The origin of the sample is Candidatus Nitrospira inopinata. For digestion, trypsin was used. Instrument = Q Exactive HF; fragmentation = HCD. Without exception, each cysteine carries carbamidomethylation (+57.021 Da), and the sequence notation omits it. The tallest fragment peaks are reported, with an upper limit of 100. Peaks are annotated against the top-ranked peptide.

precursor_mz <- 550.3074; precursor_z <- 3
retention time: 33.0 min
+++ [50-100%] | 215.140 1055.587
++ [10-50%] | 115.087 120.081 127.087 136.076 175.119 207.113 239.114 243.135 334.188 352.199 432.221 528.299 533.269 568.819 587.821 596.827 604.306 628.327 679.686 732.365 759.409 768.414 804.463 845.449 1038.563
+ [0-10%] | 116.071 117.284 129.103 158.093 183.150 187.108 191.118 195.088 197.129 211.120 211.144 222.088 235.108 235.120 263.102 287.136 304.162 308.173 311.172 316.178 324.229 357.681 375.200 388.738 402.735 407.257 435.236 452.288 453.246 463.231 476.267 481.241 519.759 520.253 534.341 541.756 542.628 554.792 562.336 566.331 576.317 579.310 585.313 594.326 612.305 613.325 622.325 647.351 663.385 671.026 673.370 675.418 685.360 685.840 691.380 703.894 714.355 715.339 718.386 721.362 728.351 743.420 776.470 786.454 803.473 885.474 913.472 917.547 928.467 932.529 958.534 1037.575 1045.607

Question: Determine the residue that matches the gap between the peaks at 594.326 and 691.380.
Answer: The peaks are 97.054 apart, matching proline (P) with residue mass 97.053.

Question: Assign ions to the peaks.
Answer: 175.119 y1; 304.162 y2; 375.200 y3; 432.221 y4; 533.269 y5; 604.306 y6; 732.365 y7; 845.449 y8; 958.534 y9; 1055.587 y10; 528.299 y10^2; 596.827 y11^2; 647.351 y12^2; 703.894 y13^2; 768.414 y14^2; 243.135 b2; 594.326 b5; 691.380 b6; 804.463 b7; 402.735 b7^2; 917.547 b8; 1045.607 b9; 158.093 y1-NH3; 287.136 y2-NH3; 714.355 y7-H2O; 715.339 y7-NH3; 357.681 y7-H2O^2; 1037.575 y10-H2O; 1038.563 y10-NH3; 587.821 y11-H2O^2; 759.409 y14-H2O^2; 576.317 b5-H2O; 786.454 b7-H2O; 215.140 a2; 566.331 a5; 663.385 a6; 776.470 a7; 183.150 int(PL-CO); 211.120 int(TH-CO); 211.144 int(PL); 235.120 int(HP); 239.114 int(TH); 324.229 int(PLL); 334.188 int(LTH-H2O); 352.199 int(LTH); 452.288 int(PLLQ); 481.241 int(ELTH)

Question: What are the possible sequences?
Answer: IELTHPLLQATGAER
Match confidence: 99%
Other possibilities: none in contention